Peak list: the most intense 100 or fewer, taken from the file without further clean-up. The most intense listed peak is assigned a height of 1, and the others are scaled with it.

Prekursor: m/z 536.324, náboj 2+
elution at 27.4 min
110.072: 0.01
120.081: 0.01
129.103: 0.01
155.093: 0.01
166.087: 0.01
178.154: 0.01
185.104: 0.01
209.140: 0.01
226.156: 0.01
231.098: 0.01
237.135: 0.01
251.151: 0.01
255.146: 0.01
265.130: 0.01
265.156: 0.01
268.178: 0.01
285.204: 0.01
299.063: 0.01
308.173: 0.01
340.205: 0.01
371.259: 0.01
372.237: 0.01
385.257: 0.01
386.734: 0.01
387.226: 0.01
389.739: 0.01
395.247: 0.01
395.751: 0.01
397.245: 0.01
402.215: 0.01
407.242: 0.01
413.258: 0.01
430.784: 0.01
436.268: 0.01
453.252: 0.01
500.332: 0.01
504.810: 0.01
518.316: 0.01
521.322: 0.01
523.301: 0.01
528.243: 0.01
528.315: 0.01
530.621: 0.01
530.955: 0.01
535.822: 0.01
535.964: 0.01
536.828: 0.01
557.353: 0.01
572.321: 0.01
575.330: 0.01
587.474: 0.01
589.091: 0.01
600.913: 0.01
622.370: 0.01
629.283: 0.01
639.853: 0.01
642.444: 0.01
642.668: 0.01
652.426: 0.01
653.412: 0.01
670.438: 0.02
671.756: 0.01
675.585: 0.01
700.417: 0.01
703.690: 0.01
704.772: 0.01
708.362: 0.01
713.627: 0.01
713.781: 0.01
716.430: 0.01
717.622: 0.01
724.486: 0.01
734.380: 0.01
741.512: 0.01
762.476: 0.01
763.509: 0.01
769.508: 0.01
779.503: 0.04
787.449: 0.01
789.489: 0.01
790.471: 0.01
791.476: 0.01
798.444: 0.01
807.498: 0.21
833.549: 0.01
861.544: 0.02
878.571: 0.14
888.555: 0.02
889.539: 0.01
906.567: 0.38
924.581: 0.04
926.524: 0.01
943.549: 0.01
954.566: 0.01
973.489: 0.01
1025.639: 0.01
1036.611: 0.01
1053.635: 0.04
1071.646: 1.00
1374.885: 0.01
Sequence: KRSKGIHVF
ID confidence: 90%
Calculated mass: 1070.6349 Da; Share of listed intensity explained: 91%; Bonds covered: 8 of 8; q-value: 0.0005; Protein: RalA-binding protein 1 (RALBP1, Q15311); Organism: Homo sapiens; Order not shown by the fragments: none
Identified fragments: 110.07 -> imm. H; 120.08 -> imm. F; 166.09 -> y1; 265.16 -> y2; 268.18 -> b2-NH3; 285.20 -> b2; 308.17 -> int. GIH; 372.24 -> b3; 395.25 -> b7-H2O^2; 395.75 -> b7-H2O^2 isotope; 402.22 -> y3; 407.24 -> int. GIHV; 436.27 -> int. KGIH; 500.33 -> b4; 557.35 -> b5; 572.32 -> y5; 642.44 -> a6; 652.43 -> b6-H2O; 653.41 -> b6-NH3; 670.44 -> b6; 700.42 -> y6; 779.50 -> a7; 787.45 -> y7; 789.49 -> b7-H2O; 790.47 -> b7-NH3; 791.48 -> b7-NH3 isotope; 807.50 -> b7; 878.57 -> a8; 888.56 -> b8-H2O; 889.54 -> b8-NH3; 906.57 -> b8; 926.52 -> y8-NH3; 943.55 -> y8; 1071.65 -> p

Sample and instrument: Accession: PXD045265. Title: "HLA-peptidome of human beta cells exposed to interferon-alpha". Species sampled: Homo sapiens. Experimental condition: strain: ECN90 beta-cell line; material: pancreatic beta cells; treatment: interferon-alpha; fraction: odd HPLC fractions pool. The peptides were measured without protease digestion. These spectra were measured on Q Exactive HF.